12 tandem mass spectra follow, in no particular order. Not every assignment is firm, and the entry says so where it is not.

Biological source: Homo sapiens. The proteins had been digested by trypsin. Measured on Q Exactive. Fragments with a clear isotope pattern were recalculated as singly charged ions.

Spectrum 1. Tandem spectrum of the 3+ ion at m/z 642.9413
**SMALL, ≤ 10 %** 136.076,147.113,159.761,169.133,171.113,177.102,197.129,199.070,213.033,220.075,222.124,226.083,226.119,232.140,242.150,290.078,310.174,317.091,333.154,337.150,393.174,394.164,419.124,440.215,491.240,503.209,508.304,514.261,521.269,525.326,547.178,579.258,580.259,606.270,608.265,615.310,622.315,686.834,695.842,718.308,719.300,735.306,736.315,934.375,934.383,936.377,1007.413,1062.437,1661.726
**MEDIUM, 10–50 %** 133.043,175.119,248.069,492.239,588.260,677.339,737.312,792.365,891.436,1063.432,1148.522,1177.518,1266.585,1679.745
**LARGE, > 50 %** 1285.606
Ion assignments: 175.119 is y1 | 677.339 is y5 | 792.365 is y6 | 891.436 is y7 | 695.842 is y11++ | 1679.745 is y13 | 248.069 is b2 | 622.315 is y10-H2O++ | 686.834 is y11-H2O++ | 1661.726 is y13-H2O | 220.075 is a2 | 419.124 is C[Carbamidomethyl]EE internal | 547.178 is C[Carbamidomethyl]EEQ internal | 133.043 is imm(C(cam))
Best hit: SC[Carbamidomethyl]C[Carbamidomethyl]EEQNKVN[Deamidated]C[Carbamidomethyl]LQTR
Assignment confidence: high

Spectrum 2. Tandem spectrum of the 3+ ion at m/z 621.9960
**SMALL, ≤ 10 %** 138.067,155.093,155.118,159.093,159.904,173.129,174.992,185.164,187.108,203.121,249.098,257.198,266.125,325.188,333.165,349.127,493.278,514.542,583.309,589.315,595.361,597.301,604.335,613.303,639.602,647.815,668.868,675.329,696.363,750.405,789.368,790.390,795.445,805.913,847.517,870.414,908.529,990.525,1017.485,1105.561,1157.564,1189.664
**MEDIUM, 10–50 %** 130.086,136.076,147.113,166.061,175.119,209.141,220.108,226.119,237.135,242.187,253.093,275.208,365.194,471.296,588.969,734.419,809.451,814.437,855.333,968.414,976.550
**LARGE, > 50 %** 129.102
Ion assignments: -
Best hit: no confident match

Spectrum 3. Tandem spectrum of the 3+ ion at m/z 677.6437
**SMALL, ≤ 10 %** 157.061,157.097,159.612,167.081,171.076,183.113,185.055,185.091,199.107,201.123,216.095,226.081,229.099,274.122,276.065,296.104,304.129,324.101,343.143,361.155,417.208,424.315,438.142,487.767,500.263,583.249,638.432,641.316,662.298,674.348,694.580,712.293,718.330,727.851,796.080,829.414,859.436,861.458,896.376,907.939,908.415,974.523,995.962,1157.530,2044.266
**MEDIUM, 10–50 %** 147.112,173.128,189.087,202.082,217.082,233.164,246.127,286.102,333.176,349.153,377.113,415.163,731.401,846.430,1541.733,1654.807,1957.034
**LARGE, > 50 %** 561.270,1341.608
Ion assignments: 147.112 is y1 | 333.176 is y3 | 561.270 is y5 | 674.348 is y6 | 859.436 is y8 | 1157.530 is y10 | 1341.608 is y12 | 727.851 is y13++ | 1541.733 is y14 | 1654.807 is y15 | 907.939 is y16++ | 217.082 is b2 | 377.113 is b3 | 662.298 is y12-H2O++ | 189.087 is a2 | 157.097 is PS-CO internal | 167.081 is PS-H2O internal | 173.128 is LS-CO internal | 183.113 is LS-H2O internal | 185.091 is PS internal | 201.123 is LS internal | 229.099 is PM internal | 246.127 is C[Carbamidomethyl]L-CO internal | 274.122 is C[Carbamidomethyl]L internal | 276.065 is DC[Carbamidomethyl] internal | 343.143 is C[Carbamidomethyl]LS-H2O internal | 361.155 is C[Carbamidomethyl]LS internal | 415.163 is PMGE internal
Best hit: TDC[Carbamidomethyl]LSLPSFENAIPMGEK and a sodium ion in place of a proton (+21.982 Da), position not fixed by the fragments
Assignment confidence: high

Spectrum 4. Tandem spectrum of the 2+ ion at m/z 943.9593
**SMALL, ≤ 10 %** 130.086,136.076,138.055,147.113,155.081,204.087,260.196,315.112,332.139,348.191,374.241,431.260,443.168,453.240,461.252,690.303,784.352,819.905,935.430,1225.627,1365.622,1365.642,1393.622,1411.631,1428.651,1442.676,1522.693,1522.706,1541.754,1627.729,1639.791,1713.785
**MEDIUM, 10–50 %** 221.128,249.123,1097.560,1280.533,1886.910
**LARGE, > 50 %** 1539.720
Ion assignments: 147.113 is y1 | 260.196 is y2 | 374.241 is y3 | 431.260 is y4 | 1097.560 is y10 | 1225.627 is y11 | 1442.676 is y13 | 1539.720 is y14 | 819.905 is y15++ | 249.123 is b2 | 348.191 is b3 | 1627.729 is b15 | 130.086 is y1-NH3 | 1522.693 is y14-NH3 | 221.128 is a2 | 1886.910 is precursor | 155.081 is PG internal | 315.112 is PGC[Carbamidomethyl] internal | 443.168 is PGC[Carbamidomethyl]Q internal
Best hit: TFVPGC[Carbamidomethyl]QPGEFTLGNIK with a sodium ion in place of a proton (+21.982 Da) (unlocalised)
Assignment confidence: high

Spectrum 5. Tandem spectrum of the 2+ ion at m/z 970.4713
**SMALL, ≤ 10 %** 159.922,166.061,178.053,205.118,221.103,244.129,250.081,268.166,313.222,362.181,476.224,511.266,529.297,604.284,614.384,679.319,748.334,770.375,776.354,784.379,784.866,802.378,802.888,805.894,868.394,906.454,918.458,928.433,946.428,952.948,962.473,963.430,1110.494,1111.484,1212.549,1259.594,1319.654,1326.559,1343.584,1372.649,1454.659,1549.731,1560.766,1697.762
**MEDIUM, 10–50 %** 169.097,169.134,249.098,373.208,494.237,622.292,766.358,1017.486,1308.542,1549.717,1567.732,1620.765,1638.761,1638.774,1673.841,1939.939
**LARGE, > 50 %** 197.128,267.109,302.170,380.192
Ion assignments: 205.118 is y2 | 302.170 is y3 | 373.208 is y4 | 614.384 is y6 | 1560.766 is y15 | 1673.841 is y16 | 267.109 is b2 | 380.192 is b3 | 494.237 is b4 | 622.292 is b5 | 679.319 is b6 | 766.358 is b7 | 1110.494 is b10 | 1326.559 is b12 | 1454.659 is b13 | 1567.732 is b14 | 784.379 is b14++ | 1638.774 is b15 | 249.098 is b2-H2O | 362.181 is b3-H2O | 476.224 is b4-H2O | 604.284 is b5-H2O | 748.334 is b7-H2O | 963.430 is b9-H2O | 1308.542 is b12-H2O | 1549.731 is b14-H2O | 1620.765 is b15-H2O | 1939.939 is precursor | 169.097 is AP internal | 169.134 is PV-CO internal | 197.128 is PV internal | 244.129 is DK internal | 268.166 is APV internal | 313.222 is KLA internal
Best hit: EHLNQGSSQETDKLAPVS
Assignment confidence: very high

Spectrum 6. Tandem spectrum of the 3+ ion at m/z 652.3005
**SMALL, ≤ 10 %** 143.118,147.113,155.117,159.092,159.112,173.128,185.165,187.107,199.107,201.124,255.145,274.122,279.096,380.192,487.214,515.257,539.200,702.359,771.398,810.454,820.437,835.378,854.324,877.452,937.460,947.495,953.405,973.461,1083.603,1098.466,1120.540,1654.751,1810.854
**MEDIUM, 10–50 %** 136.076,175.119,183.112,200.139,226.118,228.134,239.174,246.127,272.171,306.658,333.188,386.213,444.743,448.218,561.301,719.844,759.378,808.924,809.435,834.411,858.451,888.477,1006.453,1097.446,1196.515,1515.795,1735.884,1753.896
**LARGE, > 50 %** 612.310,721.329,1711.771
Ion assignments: 175.119 is y1 | 272.171 is y2 | 386.213 is y3 | 515.257 is y4 | 612.310 is y5 | 306.658 is y5++ | 759.378 is y6 | 380.192 is y6++ | 858.451 is y7 | 973.461 is y8 | 1120.540 is y9 | 1654.751 is y14 | 1711.771 is y15 | 1810.854 is y16 | 539.200 is b6 | 1097.446 is b11 | 1196.515 is b12 | 255.145 is y2-NH3 | 226.118 is b3-H2O | 159.112 is SV-CO internal | 187.107 is SV internal
Best hit: GSVGSEPQAFDVFPENPR + a sodium ion in place of a proton (+21.982 Da) (site open)
Assignment confidence: high

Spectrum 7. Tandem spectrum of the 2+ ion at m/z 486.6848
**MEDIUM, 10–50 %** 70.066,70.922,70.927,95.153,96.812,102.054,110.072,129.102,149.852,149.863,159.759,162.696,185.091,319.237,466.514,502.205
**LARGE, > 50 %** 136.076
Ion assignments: 502.205 is b5 | 102.054 is imm(E) | 136.076 is imm(Y)
Best hit: DGDITYC[Carbamidomethyl]E
Assignment confidence: very low

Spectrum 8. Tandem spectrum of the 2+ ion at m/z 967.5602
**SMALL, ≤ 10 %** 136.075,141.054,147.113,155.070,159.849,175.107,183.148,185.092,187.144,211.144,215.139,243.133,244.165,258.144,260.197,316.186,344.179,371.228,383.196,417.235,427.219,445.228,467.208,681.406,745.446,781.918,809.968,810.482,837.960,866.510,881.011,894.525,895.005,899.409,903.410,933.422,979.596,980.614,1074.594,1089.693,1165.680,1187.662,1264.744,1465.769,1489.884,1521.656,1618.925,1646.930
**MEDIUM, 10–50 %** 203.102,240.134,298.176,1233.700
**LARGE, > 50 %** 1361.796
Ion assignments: -
Best hit: no peptide assigned

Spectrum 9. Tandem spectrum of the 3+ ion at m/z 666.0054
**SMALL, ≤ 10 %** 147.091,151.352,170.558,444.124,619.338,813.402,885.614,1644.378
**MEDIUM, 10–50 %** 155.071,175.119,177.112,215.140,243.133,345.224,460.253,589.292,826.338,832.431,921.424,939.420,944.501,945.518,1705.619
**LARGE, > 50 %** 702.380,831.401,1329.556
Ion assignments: 175.119 is y1 | 345.224 is y3 | 460.253 is y4 | 589.292 is y5 | 702.380 is y6 | 944.501 is y8 | 826.338 is b8 | 939.420 is b9 | 813.402 is y7-H2O | 215.140 is LE-CO internal | 243.133 is LE internal
Best hit: DGPWDSPALILELEDAVR
Assignment confidence: high

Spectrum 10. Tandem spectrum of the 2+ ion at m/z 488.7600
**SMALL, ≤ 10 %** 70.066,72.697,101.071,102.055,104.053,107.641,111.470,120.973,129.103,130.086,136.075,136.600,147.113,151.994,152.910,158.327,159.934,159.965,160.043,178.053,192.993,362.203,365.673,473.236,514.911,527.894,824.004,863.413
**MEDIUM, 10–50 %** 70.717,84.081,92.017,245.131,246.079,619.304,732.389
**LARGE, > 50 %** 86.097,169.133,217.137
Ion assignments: 147.113 is y1 | 362.203 is y3 | 619.304 is y5 | 732.389 is y6 | 245.131 is b2 | 129.103 is y1-H2O | 130.086 is y1-NH3 | 473.236 is y4-NH3 | 217.137 is a2 | 84.081 is imm(K-NH3) | 86.097 is imm(L/I) | 101.071 is imm(Q) | 102.055 is imm(E) | 104.053 is imm(M)
Best hit: LMIEQNTK
Assignment confidence: very high

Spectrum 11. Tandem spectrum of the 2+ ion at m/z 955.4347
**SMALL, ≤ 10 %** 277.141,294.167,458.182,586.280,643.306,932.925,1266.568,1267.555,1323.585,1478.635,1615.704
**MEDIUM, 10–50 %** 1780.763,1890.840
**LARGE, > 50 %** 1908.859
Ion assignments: 1266.568 is y11 | 1323.585 is y12 | 643.306 is b6 | 1908.859 is precursor
Best hit: ARETQGEEEGSEM[Oxidation]QIAK with an M+1 precursor
Assignment confidence: low

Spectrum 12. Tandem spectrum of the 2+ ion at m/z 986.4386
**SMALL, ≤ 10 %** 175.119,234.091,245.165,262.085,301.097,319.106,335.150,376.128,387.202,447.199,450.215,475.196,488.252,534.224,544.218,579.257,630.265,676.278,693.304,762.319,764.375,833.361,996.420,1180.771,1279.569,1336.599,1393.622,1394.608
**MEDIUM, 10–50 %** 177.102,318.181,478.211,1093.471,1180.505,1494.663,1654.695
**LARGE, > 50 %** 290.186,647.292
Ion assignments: 175.119 is y1 | 335.150 is y2 | 647.292 is y5 | 762.319 is y6 | 833.361 is y7 | 996.420 is y8 | 1093.471 is y9 | 1180.505 is y10 | 1279.569 is y11 | 1336.599 is y12 | 1393.622 is y13 | 1494.663 is y14 | 1654.695 is y15 | 318.181 is b2 | 478.211 is b3 | 579.257 is b4 | 693.304 is b6 | 630.265 is y5-NH3 | 177.102 is a1 | 290.186 is a2 | 450.215 is a3 | 234.091 is C[Carbamidomethyl]T-CO internal | 262.085 is C[Carbamidomethyl]T internal | 301.097 is C[Carbamidomethyl]TG-H2O internal | 319.106 is C[Carbamidomethyl]TG internal | 376.128 is NTC[Carbamidomethyl] internal
Best hit: [Carbamidomethyl]-FLC[Carbamidomethyl]TGGVSPYADPNTC[Carbamidomethyl]R
Assignment confidence: moderate